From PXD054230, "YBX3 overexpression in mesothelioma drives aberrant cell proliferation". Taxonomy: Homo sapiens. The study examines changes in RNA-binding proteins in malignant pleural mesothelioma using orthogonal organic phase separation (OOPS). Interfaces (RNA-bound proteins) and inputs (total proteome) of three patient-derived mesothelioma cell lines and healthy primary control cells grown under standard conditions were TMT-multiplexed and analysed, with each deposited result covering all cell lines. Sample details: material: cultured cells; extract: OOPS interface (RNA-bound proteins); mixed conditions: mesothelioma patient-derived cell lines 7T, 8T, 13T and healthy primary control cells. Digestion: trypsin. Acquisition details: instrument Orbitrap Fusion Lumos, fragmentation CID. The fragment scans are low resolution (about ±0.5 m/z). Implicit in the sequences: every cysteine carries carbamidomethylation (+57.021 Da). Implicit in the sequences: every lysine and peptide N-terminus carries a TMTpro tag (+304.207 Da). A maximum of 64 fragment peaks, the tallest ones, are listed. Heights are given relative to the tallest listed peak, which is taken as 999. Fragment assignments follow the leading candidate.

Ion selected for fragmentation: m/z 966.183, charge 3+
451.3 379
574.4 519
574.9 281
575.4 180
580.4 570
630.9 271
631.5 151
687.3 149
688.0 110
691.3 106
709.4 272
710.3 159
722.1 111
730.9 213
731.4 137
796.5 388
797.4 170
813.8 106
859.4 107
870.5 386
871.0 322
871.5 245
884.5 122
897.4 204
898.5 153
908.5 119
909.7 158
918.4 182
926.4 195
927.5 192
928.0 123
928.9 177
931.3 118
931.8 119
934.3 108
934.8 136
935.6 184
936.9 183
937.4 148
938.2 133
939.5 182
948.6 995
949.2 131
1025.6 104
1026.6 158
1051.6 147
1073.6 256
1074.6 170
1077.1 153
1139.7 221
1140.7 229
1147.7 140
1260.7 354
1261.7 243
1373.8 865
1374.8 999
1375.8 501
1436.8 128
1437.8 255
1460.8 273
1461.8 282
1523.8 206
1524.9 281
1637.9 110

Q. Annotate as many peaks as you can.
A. y1 +K = 451.3 | y2 +E = 580.4 | y3 +E = 709.4 | y4 +S = 796.5 | y5 +T = 897.4 | y6 +E = 1026.6 | y7 +L = 1139.7 | y10 +PTV = 1436.8 | y11 +S = 1523.8 | b8 = 1147.7 | b8^2 = 574.4 | b9 +I = 1260.7 | b10 +I = 1373.8 | b10^2 = 687.3 | b11 +S = 1460.8 | b11^2 = 730.9 | b11-H2O^2 = 722.1 | b14-H2O^2 = 870.5 | y3+i = 710.3 | y4+i = 797.4 | b9+i = 1261.7 | b11+i = 1461.8

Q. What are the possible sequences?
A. {"ENTGQQNAIISPTVLETSEEK": 0.99}

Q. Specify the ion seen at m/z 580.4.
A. m/z 580.4 is identified as y2, representing the last 2 residues (EK), charge 1+.